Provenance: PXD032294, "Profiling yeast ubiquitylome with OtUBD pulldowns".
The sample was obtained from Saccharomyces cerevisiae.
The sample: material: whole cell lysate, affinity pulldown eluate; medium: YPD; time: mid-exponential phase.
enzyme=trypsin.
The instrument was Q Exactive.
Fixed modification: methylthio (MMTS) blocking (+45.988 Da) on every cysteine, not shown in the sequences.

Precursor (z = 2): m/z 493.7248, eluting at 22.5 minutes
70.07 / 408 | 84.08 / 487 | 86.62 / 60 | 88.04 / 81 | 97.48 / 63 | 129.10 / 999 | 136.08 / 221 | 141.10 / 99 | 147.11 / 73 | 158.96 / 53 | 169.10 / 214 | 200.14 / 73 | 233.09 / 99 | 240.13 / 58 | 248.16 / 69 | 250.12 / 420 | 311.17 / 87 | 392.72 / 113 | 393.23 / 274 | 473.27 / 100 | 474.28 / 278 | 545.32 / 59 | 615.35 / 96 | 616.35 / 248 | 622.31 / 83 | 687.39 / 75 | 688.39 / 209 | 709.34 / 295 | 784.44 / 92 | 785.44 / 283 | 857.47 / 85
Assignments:
84.08: immonium K-17
129.10: y1-18
136.08: immonium Y
147.11: y1
248.16: y2
250.12: a2
622.31: y6
709.34: y7
Sequences that fit:
- NYSTGSETK - firm, 99%
Modified residues: none
Chemical formula: C40H63N11O18
Theoretical neutral mass: 985.4353 Da
Precursor mass error: -0.2 ppm
Backbone bonds with an ion: 4 of 8
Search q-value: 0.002
Protein's organism: Saccharomyces cerevisiae